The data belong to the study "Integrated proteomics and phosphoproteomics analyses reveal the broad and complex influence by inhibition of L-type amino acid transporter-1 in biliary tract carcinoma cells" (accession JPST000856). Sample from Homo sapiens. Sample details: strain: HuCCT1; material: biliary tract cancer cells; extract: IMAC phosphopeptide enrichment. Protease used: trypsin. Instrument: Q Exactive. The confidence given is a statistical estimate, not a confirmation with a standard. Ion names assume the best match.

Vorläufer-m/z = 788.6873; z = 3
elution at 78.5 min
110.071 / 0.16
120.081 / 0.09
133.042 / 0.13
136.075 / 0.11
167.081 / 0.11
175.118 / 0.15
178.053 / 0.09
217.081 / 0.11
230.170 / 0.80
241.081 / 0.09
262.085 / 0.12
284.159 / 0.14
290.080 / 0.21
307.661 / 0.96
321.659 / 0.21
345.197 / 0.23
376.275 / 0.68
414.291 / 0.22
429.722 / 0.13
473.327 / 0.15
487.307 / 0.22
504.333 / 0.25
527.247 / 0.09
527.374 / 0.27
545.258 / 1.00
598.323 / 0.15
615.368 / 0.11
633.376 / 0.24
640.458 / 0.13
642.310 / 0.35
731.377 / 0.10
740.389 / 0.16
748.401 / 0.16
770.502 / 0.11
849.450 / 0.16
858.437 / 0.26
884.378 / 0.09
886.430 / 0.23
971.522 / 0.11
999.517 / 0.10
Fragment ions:
376.275,y1 +K(+229.16)
504.333,y2 +Q
633.376,y3 +E
748.401,y4 +D
849.450,y5 +T
345.197,b1 +(+229.16)-D
487.307,y2-NH3
615.368,y3-H2O
731.377,y4-NH3
545.258,b3-H3PO4
642.310,b4-H3PO4
886.430,b6-H3PO4
999.517,b7-H3PO4
217.081,internal-TD
262.085,internal-C(+57.02)E-CO
290.080,internal-C(+57.02)E
120.081,Imm-F
133.042,Imm-C(cam)
230.170,whole tag
Best match: (+229.16)-DMS(+79.97)PPFIC(+57.02)EETDEQK(+229.16)
Estimated probability: 0.99
Formula: C92[13C]8H157N20[15N]2O37PS2
Precursor mass error: -2.8 ppm
Matched intensity: 57%
Bond coverage: 6 of 14
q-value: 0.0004
Protein: EH domain-binding protein 1 (EHBP1, Q8NDI1)
Taxon: Homo sapiens
Observed mass: 2363.040 Da
Residues the ladder does not order: M2-E10